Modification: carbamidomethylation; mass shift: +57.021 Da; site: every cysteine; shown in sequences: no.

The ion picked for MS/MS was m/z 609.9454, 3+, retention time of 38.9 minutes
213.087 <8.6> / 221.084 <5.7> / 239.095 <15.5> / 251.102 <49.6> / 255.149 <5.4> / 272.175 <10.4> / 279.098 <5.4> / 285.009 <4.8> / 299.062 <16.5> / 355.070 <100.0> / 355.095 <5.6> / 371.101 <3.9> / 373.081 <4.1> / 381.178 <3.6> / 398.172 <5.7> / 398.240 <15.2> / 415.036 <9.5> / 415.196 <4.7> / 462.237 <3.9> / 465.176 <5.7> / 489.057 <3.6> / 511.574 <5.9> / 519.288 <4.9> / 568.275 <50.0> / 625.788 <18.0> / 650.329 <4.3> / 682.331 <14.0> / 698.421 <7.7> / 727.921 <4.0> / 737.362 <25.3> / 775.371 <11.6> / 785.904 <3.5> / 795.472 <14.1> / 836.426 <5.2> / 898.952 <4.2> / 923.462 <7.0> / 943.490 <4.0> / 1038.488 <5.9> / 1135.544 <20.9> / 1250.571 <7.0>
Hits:
  DYWIDPDSVSMSERK, 0.99
Modified residues: none
Formula: C79H118N20O28S
Calculated mass: 1826.8145 Da
Mass error: -0.1 ppm
Bond coverage: 10 of 14
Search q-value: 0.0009
Protein match: DUF7707 domain-containing protein (CTHT_0056530, G0SCA5)
Protein positions: 20-34
Species: Chaetomium thermophilum
Precursor neutral mass: 1826.814 Da
Specificity: one end was not made by the enzyme
Order taken from the database: D1-Y2, S12-K15
Interpreted peaks:
213.087 <8.6> int. DP / 221.084 <5.7> unknown / 239.095 <15.5> unknown / 251.102 <49.6> a2 / 255.149 <5.4> unknown / 272.175 <10.4> unknown / 279.098 <5.4> b2 / 285.009 <4.8> unknown / 299.062 <16.5> unknown / 355.070 <100.0> unknown / 355.095 <5.6> unknown / 371.101 <3.9> unknown / 373.081 <4.1> unknown / 381.178 <3.6> unknown / 398.172 <5.7> unknown / 398.240 <15.2> unknown / 415.036 <9.5> unknown / 415.196 <4.7> int. WID / 462.237 <3.9> y8^2 / 465.176 <5.7> b3 / 489.057 <3.6> unknown / 511.574 <5.9> unknown / 519.288 <4.9> y4 / 568.275 <50.0> y10^2 / 625.788 <18.0> y11^2 / 650.329 <4.3> y5 / 682.331 <14.0> y12^2 / 698.421 <7.7> unknown / 727.921 <4.0> unknown / 737.362 <25.3> y6 / 775.371 <11.6> y13^2 / 785.904 <3.5> unknown / 795.472 <14.1> unknown / 836.426 <5.2> y7 / 898.952 <4.2> unknown / 923.462 <7.0> y8 / 943.490 <4.0> unknown / 1038.488 <5.9> y9 / 1135.544 <20.9> y10 / 1250.571 <7.0> y11

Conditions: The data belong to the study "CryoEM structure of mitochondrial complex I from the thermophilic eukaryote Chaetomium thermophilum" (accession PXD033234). Taxon: Thermochaetoides thermophila. Recorded for this sample: material: purified mitochondrial complex I. Digestion protease: trypsin. The instrument was Orbitrap Fusion Lumos, and the fragmentation method was HCD.